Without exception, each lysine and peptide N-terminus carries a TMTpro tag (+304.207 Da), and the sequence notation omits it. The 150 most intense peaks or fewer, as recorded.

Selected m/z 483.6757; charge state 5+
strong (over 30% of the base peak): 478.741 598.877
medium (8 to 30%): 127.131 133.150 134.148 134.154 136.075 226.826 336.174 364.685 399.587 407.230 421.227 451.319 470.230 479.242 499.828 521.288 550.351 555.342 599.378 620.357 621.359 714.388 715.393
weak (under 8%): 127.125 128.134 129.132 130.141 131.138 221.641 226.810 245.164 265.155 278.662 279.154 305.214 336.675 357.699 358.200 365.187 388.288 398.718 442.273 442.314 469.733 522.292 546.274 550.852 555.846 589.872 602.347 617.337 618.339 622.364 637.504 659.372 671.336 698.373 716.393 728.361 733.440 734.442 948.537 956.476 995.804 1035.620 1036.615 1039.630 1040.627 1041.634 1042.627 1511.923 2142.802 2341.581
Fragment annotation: b6²⁺ (478.741), y5²⁺ (598.877), b4²⁺ (364.685), b6²⁺ M+1 (479.242), y11³⁺ (620.357), y4²⁺ (550.351), Imm-Y (136.075), y1 (451.319), y3²⁺ (499.828), b3²⁺ (336.174), tag reporter (134.148), y5²⁺ M+1 (599.378), tag reporter (134.154), y5³⁺ (399.587), b5²⁺ (421.227), b6-NH3²⁺ (470.230), tag reporter (127.131), tag reporter (133.150), tag reporter (127.125), y2²⁺ (442.314), b6-H2O²⁺ (469.733), tag reporter (128.134), b4²⁺ M+1 (365.187), b1 (442.273), tag reporter (130.141), b6 (956.476), y5-H2O²⁺ (589.872), tag reporter (129.132), tag reporter (131.138), y4²⁺ M+1 (550.852), b2²⁺ (278.662), tag ion (305.214), b4 (728.361), b3²⁺ M+1 (336.675), b3 (671.336), b1²⁺ (221.641)
Candidates, best first: {"HNDGLDYVPTDKK": "high"}
PTMs: only the fixed ones | Elemental formula: C89[13C]21H175N21[15N]6O32 | Backbone bonds with an ion: 11 of 12 | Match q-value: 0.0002 | Neutral mass: 2413.342 Da | Residues the ladder does not order: Y7-V8

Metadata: The proteins were cleaved with trypsin. Acquired on Orbitrap Fusion Lumos.